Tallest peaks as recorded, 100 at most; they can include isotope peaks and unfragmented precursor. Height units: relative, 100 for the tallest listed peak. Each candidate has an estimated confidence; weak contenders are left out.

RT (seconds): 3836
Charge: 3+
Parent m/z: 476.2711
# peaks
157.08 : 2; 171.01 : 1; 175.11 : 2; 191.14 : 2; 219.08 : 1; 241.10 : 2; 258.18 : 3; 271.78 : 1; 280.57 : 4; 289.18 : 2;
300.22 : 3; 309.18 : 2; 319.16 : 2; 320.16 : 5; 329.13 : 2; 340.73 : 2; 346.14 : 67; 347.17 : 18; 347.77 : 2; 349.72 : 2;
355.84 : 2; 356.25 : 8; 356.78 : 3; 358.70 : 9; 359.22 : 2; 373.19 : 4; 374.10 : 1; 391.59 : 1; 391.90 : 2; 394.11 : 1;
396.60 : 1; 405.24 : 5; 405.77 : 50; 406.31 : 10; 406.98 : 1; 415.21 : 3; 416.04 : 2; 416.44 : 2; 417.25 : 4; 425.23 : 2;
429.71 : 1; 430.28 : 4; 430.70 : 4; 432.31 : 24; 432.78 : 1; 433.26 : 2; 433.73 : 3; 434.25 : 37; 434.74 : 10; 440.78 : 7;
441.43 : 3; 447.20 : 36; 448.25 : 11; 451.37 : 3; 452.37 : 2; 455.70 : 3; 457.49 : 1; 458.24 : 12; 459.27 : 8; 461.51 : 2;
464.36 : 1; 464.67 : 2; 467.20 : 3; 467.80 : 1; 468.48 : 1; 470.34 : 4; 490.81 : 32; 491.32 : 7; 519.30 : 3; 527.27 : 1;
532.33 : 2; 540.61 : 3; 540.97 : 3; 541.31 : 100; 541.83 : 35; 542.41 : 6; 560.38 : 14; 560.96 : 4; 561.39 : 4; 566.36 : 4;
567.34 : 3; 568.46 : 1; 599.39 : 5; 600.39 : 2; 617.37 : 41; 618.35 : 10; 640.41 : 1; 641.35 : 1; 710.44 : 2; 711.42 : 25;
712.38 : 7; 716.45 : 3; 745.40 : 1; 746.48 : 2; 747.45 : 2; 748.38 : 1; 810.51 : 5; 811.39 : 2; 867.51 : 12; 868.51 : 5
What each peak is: 289.18 y2, 346.14 y3, 447.20 y4, 560.38 y5, 617.37 y6, 309.18 y6²⁺, 716.45 y7, 358.70 y7²⁺, 711.42 b4, 810.51 b5, 405.77 b5²⁺, 867.51 b6, 434.25 b6²⁺, 490.81 b7²⁺, 541.31 b8²⁺, 329.13 y3-NH3, 448.25 y4 13C, 618.35 y6 13C, 712.38 b4 13C, 811.39 b5 13C, 868.51 b6 13C
Candidate: (tmtpro)-SFTAVGITGNR, 99%
Formula: C56[13C]7H104N16[15N]2O19
Calculated monoisotopic mass: 1425.7901 Da
Mass error: +1.0 ppm
Explained intensity: 61%
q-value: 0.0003
Source protein: alanine--glyoxylate transaminase (KY5_6702, A0A291QIU6)
Location: 139-149
Order taken from the database: S1-A4, N10-R11

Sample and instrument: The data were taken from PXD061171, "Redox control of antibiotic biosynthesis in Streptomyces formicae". Sampled organism(s): Streptomyces formicae. The protease used was trypsin. The fragmentation method was CID, and the measurements were made on Orbitrap Eclipse. The fragment scans are low resolution (about ±0.5 m/z).